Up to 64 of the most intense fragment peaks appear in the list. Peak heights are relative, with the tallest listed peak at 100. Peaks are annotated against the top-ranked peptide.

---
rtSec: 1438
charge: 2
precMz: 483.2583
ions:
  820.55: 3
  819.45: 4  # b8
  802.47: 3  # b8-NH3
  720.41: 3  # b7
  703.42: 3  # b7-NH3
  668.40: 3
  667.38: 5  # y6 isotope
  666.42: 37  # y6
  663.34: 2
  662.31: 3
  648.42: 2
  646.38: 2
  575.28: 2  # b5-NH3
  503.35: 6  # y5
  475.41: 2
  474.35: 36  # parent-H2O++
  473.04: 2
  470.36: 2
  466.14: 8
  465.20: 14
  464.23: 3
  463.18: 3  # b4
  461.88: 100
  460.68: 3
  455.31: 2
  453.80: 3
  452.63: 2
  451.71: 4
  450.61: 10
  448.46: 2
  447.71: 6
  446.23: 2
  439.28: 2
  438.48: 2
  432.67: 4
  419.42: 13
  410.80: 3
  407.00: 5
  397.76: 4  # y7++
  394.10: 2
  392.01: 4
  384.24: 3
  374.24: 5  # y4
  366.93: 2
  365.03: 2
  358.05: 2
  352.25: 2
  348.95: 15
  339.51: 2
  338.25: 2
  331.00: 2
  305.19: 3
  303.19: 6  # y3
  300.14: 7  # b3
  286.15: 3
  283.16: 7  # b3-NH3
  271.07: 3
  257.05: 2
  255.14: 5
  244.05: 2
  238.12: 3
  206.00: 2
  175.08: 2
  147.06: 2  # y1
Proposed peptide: [+43.0058]-AGKYEAGVK
Probability correct: 65%

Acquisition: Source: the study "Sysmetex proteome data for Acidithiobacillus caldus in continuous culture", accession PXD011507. Taxonomy: Acidithiobacillus caldus. Recorded for this sample: strain: DSM 8584; genome: GCF_000175575.2; setting: axenic continuous culture, 38 °C; medium: Mackintosh basal salt medium with 5 mM potassium tetrathionate, pH 2.0. Proteolysis: trypsin. The peptide ions were fragmented by CID; the mass spectrometer was LTQ Orbitrap Elite. Fragment tolerance: 0.5 m/z.